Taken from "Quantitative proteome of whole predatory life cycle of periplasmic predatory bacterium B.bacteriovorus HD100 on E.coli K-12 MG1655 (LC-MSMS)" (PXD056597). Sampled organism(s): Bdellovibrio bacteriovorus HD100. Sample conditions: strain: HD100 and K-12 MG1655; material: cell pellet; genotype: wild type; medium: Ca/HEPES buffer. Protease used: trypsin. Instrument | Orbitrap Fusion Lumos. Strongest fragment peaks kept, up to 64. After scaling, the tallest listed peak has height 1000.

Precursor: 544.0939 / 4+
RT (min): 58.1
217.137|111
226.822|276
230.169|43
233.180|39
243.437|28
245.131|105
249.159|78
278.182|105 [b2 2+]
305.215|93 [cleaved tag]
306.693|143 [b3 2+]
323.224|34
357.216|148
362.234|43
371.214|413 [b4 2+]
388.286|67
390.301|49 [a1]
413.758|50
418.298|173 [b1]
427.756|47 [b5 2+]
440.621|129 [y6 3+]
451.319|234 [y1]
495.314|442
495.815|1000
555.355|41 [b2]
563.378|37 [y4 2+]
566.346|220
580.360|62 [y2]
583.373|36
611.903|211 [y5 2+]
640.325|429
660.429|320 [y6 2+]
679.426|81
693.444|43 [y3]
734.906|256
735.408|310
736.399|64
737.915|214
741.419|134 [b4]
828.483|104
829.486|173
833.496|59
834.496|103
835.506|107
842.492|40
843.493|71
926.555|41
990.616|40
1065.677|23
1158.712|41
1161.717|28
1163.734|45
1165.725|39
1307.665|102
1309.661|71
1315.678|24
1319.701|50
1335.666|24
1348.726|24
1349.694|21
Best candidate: (+304.21)-IHGEIPPK(+304.21)LEK(+304.21) (0.99)
PTMs: a TMTpro tag on the N-terminus, a TMTpro tag on K8 and a TMTpro tag on K11
Precursor mass error: +0.6 ppm
Share of listed intensity explained: 30%
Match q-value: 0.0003
From protein: Ribosomal RNA small subunit methyltransferase G 1 (rsmG1, Q6MQY9)
Residues: 121-131
Measured neutral mass: 2172.346 Da